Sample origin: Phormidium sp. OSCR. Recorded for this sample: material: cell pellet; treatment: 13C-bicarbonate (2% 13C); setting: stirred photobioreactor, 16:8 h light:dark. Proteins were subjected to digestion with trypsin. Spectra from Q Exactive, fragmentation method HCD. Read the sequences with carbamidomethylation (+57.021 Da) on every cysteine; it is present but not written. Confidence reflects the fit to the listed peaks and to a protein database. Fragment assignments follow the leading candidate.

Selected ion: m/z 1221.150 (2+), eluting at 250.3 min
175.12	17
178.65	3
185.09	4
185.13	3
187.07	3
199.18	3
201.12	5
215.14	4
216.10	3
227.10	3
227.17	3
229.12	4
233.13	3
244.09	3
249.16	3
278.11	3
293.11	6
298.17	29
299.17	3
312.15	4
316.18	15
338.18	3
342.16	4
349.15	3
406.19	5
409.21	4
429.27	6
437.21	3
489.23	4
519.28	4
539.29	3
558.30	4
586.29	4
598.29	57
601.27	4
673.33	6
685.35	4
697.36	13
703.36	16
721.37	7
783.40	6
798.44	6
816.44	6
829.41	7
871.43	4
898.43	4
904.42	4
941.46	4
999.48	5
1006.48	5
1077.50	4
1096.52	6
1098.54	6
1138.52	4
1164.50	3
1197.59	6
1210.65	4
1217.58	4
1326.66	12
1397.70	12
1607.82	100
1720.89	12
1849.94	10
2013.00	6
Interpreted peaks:
b2-H2O	185.09
int LA	185.13
int LI-CO	199.18
int VT	201.12
int TL	215.14
int DQ-CO	216.10
int LI	227.17
int EV	229.12
int DQ	244.09
int YE	293.11
b3-H2O	298.17
b3	316.18
int IYE	406.19
b4	429.27
int LIYE	519.28
b6-H2O	703.36
b6	721.37
y6	783.40
b7-H2O	816.44
y7	898.43
y8	999.48
y9	1098.54
y10	1197.59
y11	1326.66
y12	1397.70
y14	1607.82
y15	1720.89
y16	1849.94
y17	2013.00
Suggested sequence: TTLIYELPLAEVVTDFFDQVK
Probability: 99%
Mods: none | Molecular formula: C115H177N23O35 | Calculated mass: 2440.2777 Da | Cleavages seen: 12 of 20 | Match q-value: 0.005 | Order taken from the database: T1-L3, P8-L9, F16-K21